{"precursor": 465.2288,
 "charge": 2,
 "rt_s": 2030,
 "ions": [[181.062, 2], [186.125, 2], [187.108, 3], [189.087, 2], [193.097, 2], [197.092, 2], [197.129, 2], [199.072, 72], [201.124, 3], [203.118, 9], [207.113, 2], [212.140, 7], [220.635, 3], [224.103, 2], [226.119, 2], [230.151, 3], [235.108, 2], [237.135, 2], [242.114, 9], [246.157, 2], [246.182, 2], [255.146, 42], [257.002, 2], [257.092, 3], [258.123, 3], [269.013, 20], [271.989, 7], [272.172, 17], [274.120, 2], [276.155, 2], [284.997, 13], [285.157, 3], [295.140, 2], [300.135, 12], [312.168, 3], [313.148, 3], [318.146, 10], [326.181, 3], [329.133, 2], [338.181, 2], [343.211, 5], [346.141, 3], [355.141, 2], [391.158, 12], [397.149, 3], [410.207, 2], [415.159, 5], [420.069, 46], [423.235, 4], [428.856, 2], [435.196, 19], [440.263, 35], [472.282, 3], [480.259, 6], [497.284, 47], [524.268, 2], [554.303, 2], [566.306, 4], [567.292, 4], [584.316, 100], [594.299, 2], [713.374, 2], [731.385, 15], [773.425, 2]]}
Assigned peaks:
- y2 +PR, 272.172
- y3 +A, 343.211
- y4 +P, 440.263
- y4(2+), 220.635
- y5 +G, 497.284
- y6 +S, 584.316
- y7 +F, 731.385
- b2 +(+26)-DG, 199.072
- b3 +F, 346.141
- y2-NH3, 255.146
- y3-NH3, 326.181
- y4-NH3, 423.235
- y5-NH3, 480.259
- y6-H2O, 566.306
- y6-NH3, 567.292
- y7-H2O, 713.374
- b2-H2O, 181.062
- b4-H2O, 415.159
- a3, 318.146
- FS-CO internal, 207.113
- SGP-H2O internal, 224.103
- GPA internal, 226.119
- FS internal, 235.108
- SGP internal, 242.114
- SGPA internal, 313.148
Candidate: (+26)-DGFSGPAPR
Confidence: 0.85
Lower-ranked matches: something else, 0.15
Mods: an acetaldehyde adduct on the N-terminus | Calculated monoisotopic mass: 928.4403 Da | Precursor error: +3.0 ppm | Intensity explained: 65% | Bonds covered: 6 of 8 | Observed mass: 928.443 Da | Residues the ladder does not order: D1-G2, P8-R9

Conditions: Digestion was done with trypsin. The mass spectrometer used was Q Exactive, with HCD as the fragmentation method.